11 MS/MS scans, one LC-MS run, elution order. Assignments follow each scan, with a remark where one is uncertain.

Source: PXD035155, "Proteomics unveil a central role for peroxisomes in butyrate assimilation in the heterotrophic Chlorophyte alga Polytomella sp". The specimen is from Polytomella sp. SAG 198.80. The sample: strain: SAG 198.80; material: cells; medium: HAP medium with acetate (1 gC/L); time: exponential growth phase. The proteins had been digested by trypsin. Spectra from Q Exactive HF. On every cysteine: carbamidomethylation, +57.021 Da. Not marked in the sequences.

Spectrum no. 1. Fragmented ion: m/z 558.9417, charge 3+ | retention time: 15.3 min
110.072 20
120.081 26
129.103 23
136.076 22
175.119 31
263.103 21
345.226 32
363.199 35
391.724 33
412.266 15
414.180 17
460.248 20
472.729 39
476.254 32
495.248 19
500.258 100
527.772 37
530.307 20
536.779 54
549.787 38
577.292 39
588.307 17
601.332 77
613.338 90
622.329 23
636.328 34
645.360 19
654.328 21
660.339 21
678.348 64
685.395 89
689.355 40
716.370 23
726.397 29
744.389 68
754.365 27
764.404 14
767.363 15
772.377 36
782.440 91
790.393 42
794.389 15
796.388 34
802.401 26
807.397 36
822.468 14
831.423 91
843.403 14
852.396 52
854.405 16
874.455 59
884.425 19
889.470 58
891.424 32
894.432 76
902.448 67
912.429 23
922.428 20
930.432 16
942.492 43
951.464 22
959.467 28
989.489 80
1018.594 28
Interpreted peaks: 175.119 -> y1; 363.199 -> y3; 500.258 -> y4; 613.338 -> y5; 744.389 -> y6; 831.423 -> y7; 902.448 -> y8; 989.489 -> y9; 495.248 -> y9++; 414.180 -> b3; 772.377 -> b7; 843.403 -> b8; 930.432 -> b9; 754.365 -> b7-H2O; 912.429 -> b9-H2O; 110.072 -> imm. H; 120.081 -> imm. F
Best hit: FEHTGLSASMLHSTR isolated at M+1
Match confidence: almost certain, 99%

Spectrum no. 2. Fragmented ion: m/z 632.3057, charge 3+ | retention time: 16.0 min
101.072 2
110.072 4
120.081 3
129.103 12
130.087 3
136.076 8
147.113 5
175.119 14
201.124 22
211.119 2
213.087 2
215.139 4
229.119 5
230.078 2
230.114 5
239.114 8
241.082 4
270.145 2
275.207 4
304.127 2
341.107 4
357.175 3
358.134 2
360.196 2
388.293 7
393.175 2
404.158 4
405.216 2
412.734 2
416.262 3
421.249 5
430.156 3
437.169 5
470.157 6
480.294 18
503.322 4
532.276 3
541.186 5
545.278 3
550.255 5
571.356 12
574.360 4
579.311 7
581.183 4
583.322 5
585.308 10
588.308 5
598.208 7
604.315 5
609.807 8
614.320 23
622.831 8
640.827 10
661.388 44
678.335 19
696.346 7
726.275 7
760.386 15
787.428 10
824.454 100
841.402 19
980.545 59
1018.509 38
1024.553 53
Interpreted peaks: 147.113 -> y1; 275.207 -> y2; 388.293 -> y3; 503.322 -> y4; 574.360 -> y5; 661.388 -> y6; 824.454 -> y7; 412.734 -> y7++; 980.545 -> y9; 583.322 -> y12++; 640.827 -> y13++; 229.119 -> b2; 357.175 -> b3; 129.103 -> y1-H2O; 130.087 -> y1-NH3; 696.346 -> y14-H2O++; 201.124 -> a2; 230.078 -> N[Deamidated]GG internal; 437.169 -> YSAD internal; 101.072 -> imm. Q; 136.076 -> imm. Y
Best hit: DLQEEN[Deamidated]GGAGVYSADLKK
Match confidence: highly likely, 90%

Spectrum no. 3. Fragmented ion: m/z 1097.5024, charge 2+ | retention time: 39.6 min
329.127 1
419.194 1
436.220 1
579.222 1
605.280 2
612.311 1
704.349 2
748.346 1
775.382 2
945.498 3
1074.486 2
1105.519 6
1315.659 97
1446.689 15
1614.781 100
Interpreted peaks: 605.280 -> y5; 704.349 -> y6; 775.382 -> y7; 945.498 -> y9; 1105.519 -> y10; 1315.659 -> y12; 1446.689 -> y13; 1614.781 -> y15; 419.194 -> b4; 579.222 -> b5; 329.127 -> ACP internal; 612.311 -> PLCGLA internal
Best hit: LSM[Oxidation]ACPAMPLCGLAVTEAER isolated at M+1
Match confidence: highly likely, 90%

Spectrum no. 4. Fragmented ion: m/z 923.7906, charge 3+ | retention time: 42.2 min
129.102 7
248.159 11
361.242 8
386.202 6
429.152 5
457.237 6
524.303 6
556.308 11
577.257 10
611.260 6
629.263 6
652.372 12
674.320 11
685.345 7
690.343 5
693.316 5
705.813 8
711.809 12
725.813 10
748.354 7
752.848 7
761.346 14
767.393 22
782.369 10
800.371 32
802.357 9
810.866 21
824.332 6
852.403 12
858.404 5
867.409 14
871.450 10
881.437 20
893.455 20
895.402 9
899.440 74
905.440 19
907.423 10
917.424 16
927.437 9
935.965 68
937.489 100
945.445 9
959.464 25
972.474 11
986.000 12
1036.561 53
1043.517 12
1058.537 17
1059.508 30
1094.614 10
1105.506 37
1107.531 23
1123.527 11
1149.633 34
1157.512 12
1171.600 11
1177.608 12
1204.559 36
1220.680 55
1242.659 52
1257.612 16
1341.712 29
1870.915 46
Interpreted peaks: none made
Best hit: no peptide assigned

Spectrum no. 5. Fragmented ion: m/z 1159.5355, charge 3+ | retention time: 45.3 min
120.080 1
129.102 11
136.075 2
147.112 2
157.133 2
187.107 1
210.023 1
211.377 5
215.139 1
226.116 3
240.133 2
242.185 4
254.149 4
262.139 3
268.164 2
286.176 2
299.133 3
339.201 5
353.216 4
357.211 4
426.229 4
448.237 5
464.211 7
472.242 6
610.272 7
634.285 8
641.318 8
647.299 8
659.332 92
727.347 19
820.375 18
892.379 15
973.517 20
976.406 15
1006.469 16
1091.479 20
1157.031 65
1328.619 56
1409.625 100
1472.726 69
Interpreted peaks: 147.112 -> y1; 262.139 -> y2; 448.237 -> y4; 659.332 -> y6; 1157.031 -> y19++; 242.185 -> b2; 357.211 -> b3; 820.375 -> b7; 1409.625 -> b24++; 129.102 -> y1-H2O; 641.318 -> y6-H2O; 339.201 -> b3-H2O; 426.229 -> b4-H2O; 187.107 -> SV internal; 299.133 -> PNS internal; 120.080 -> imm. F; 136.075 -> imm. Y
Best hit: LKDSFNDGTSVN[Deamidated]YLEELEEAYRQDPNSVDK
Match confidence: less likely, 35%
Alternatives: LKDSFNDGTSVNYLEELEEAYRQ[Deamidated]DPNSVDK, less likely, 20%; LKDSFN[Deamidated]DGTSVNYLEELEEAYRQDPNSVDK, less likely, 15%; LKDSFNDGTSVNYLEELEEAYRQDPNSVDK isolated at M+1, less likely, 15%

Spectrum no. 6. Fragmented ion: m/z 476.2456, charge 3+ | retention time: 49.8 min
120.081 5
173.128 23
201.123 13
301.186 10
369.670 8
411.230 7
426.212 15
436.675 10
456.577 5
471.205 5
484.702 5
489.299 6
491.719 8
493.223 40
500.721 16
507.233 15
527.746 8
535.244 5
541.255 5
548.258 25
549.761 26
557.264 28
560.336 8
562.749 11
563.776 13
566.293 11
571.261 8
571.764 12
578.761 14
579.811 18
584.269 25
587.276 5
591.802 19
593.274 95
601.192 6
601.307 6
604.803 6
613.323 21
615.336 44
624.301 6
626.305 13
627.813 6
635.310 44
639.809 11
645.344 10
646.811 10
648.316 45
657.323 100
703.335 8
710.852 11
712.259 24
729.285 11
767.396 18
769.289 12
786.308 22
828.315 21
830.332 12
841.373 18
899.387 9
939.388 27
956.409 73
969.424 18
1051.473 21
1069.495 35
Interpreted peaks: 301.186 -> y3; 729.285 -> y6; 830.332 -> y7; 500.721 -> y9++; 557.264 -> y10++; 657.323 -> y12++; 201.123 -> b2; 712.259 -> y6-NH3; 491.719 -> y9-H2O++; 548.258 -> y10-H2O++; 604.803 -> y11-H2O++; 648.316 -> y12-H2O++; 173.128 -> a2; 120.081 -> imm. F
Best hit: LSILGLTDFQPGK + a calcium ion in place of two protons (+37.947 Da) (site open)
Match confidence: highly likely, 90%

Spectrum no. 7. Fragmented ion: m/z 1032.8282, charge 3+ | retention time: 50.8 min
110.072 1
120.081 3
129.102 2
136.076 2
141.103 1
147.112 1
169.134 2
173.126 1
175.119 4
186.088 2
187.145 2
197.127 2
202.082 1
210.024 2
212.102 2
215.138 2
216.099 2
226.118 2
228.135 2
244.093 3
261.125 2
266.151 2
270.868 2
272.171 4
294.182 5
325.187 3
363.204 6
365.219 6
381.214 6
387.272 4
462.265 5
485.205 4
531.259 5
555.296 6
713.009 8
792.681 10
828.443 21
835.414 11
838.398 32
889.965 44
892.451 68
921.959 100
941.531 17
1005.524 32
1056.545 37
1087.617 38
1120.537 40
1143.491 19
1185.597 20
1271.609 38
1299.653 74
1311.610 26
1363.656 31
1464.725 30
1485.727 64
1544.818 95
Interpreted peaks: 175.119 -> y1; 387.272 -> y3; 892.451 -> y8; 1005.524 -> y9; 1363.656 -> y12; 921.959 -> y17++; 215.138 -> b2; 531.259 -> b5; 1299.653 -> y12-CH4SO; 889.965 -> y17-CH4SO++; 197.127 -> b2-H2O; 187.145 -> a2; 294.182 -> PPV internal; 381.214 -> PPVS internal; 120.081 -> imm. F
Best hit: TLANMTCQFANPPVSVNEDLGSVM[Oxidation]DVIR isolated at M+2
Match confidence: more likely than not, 80%
Alternatives: TLANMTCQFAN[Deamidated]PPVSVNEDLGSVM[Oxidation]DVIR isolated at M+1, less likely, 5%
Either deamidation, or the instrument picked a heavier isotope.

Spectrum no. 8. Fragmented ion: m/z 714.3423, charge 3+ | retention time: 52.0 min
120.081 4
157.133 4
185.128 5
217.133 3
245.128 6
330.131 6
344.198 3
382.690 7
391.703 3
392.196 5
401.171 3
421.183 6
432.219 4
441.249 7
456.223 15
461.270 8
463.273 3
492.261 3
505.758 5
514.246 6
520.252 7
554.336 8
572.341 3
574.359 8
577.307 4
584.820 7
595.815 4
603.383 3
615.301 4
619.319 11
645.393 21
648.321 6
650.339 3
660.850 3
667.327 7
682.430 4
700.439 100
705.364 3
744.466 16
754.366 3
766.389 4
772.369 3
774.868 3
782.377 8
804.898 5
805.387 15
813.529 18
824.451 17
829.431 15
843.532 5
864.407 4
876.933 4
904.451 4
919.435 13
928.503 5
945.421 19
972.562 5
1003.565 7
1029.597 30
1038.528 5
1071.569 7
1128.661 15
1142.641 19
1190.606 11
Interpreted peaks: none made
Best hit: unassigned

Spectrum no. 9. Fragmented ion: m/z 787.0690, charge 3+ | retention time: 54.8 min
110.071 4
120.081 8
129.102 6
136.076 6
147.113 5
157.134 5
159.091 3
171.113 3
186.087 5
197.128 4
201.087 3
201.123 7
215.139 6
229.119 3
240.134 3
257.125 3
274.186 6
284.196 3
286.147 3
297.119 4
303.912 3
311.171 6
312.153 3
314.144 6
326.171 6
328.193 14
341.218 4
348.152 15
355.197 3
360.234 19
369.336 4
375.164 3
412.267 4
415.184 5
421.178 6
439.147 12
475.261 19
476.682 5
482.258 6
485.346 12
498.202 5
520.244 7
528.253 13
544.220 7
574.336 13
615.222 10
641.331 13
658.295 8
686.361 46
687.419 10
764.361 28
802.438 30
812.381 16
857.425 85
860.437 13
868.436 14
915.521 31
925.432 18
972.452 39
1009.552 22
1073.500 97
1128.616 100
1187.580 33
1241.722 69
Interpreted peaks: 147.113 -> y1; 360.234 -> y3; 475.261 -> y4; 574.336 -> y5; 687.419 -> y6; 802.438 -> y7; 915.521 -> y8; 1128.616 -> y10; 1241.722 -> y11; 129.102 -> y1-H2O; 284.196 -> GII internal; 341.218 -> IIN internal; 415.184 -> DEGI internal
Best hit: GSTESIEDEGIINVLDLVN[Deamidated]GRK
Match confidence: highly likely, 90%

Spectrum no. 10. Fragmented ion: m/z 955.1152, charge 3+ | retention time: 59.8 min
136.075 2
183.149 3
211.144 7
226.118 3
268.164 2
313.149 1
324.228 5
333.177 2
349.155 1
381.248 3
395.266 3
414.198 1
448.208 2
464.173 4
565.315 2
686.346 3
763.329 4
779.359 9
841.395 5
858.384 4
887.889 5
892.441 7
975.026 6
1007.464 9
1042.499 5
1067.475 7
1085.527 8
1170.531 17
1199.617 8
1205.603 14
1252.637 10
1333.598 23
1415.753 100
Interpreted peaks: 333.177 -> y3; 448.208 -> y4; 779.359 -> y6; 892.441 -> y7; 1007.464 -> y8; 1170.531 -> y9; 1333.598 -> y10; 349.155 -> b3; 464.173 -> b4; 763.329 -> b7; 1042.499 -> y18-NH3++; 313.149 -> PQS internal; 414.198 -> ANDI internal; 136.075 -> imm. Y
Best hit: YANDIADLLTPQSGAYYDIW[Dioxidation]LDGEK
Match confidence: about even, 40%

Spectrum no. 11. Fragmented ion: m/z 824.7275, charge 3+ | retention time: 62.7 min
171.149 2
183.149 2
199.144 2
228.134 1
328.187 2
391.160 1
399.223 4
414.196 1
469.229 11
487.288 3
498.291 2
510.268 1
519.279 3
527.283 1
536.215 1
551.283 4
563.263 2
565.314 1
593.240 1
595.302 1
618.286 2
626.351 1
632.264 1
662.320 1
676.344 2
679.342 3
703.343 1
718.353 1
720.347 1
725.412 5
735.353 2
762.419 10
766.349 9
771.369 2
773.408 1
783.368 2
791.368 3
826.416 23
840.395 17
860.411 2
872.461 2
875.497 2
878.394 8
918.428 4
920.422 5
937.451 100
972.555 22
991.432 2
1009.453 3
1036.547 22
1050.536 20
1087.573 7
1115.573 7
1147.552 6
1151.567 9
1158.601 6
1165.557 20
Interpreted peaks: 565.314 -> y5; 783.368 -> y6; 840.395 -> y7; 937.451 -> y8; 469.229 -> y8++; 1050.536 -> y9; 1165.557 -> y10; 563.263 -> b5; 676.344 -> b6; 791.368 -> b7; 878.394 -> b8; 1009.453 -> b9; 766.349 -> y6-NH3; 920.422 -> y8-NH3; 1147.552 -> y10-H2O; 860.411 -> b8-H2O; 991.432 -> b9-H2O; 228.134 -> NL internal; 414.196 -> ANLD internal; 536.215 -> CFLD internal
Best hit: LAACFLDSMANLDLPGW[Dioxidation]GYGIR
Match confidence: highly likely, 90%